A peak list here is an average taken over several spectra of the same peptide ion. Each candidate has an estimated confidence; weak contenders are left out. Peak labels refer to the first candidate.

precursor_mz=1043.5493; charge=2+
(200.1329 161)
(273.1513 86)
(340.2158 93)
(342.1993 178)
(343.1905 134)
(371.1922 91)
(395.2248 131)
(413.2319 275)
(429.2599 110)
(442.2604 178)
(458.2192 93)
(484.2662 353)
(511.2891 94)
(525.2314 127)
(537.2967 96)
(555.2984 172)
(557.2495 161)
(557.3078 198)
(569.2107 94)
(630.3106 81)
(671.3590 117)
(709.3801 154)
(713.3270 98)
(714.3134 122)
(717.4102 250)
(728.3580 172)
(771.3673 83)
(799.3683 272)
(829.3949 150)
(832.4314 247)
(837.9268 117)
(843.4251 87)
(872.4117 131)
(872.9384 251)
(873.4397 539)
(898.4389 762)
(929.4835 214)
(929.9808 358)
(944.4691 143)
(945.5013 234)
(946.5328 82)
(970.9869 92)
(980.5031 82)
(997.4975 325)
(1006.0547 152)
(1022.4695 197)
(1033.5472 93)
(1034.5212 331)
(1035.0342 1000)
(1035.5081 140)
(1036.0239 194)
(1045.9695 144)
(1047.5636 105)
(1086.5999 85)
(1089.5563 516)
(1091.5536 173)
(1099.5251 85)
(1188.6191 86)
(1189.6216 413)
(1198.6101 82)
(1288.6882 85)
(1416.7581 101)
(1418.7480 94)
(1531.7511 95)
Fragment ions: y6 at 717.4102; y7 at 832.4314; y8 at 945.5013; y10 at 1089.5563; y11 at 1188.6191; y13 at 1416.7581; y14 at 1531.7511; y17 2+ at 872.9384; y18 2+ at 929.4835; b3 at 342.1993; b4 at 413.2319; b5 at 484.2662; b6 at 555.2984; b8 at 799.3683; b9 at 898.4389; b10 at 997.4975; y2-H2O at 200.1329; y4-H2O at 442.2604; b4-H2O at 395.2248; b6-H2O at 537.2967; a8 at 771.3673; prec-H2O 2+ at 1034.5212; prec-NH3 2+ at 1035.0342; internal VVGS at 343.1905; y18 2+ iso1 at 929.9808
Likeliest peptide: EVIAAADEVVGSIDKEELAK [99%]
Modifications: none; Formula: C90H152N22O34; Explained intensity: 56%; Bonds covered: 12 of 19; Order taken from the database: E1-V2, G11-S12, K15-K20

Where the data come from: Taxonomy: Zea mays. The technique used to fragment the peptides was CID.